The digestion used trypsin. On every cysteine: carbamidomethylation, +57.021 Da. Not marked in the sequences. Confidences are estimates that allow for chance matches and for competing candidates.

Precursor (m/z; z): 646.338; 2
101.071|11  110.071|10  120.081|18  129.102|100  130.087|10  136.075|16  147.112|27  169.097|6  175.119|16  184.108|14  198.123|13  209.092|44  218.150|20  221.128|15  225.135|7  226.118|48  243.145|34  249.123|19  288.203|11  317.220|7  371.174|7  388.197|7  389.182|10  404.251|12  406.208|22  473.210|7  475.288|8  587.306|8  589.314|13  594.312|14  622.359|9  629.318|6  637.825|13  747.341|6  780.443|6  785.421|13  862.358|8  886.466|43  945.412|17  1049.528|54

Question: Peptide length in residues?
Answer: The peptide is 11 residues long.

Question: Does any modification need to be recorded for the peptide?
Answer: No, there is none to report.

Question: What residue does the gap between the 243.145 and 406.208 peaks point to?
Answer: The gap is 163.063, which matches tyrosine (Y), residue mass 163.063.

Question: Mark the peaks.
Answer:
m/z 129.102: y1-18
m/z 1049.528: y9
m/z 226.118: b2-17
m/z 886.466: y8
m/z 243.145: b2
m/z 147.112: y1
m/z 406.208: b3
m/z 218.150: y2
m/z 120.081: imm F
m/z 136.075: imm Y
m/z 785.421: y7
m/z 637.825: p-17^2+
m/z 589.314: y10^2+
m/z 404.251: y4
m/z 130.087: y1-17
m/z 389.182: b3-17
m/z 622.359: y6
m/z 475.288: y5
m/z 225.135: b2-18
m/z 388.197: b3-18
m/z 317.220: y3

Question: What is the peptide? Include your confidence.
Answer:
1. NKYTYFASVAK - firm, 99%

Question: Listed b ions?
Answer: b2 and b3.

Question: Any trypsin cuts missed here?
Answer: Cleavage was missed after K2, for a total of 1.

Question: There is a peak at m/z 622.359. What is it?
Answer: The signal at m/z 622.359 corresponds to y6, namely the last 6 residues (FASVAK), charge 1+.

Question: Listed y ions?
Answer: y1, y2, y3, y4, y5, y6, y7, y8, y9 and y10.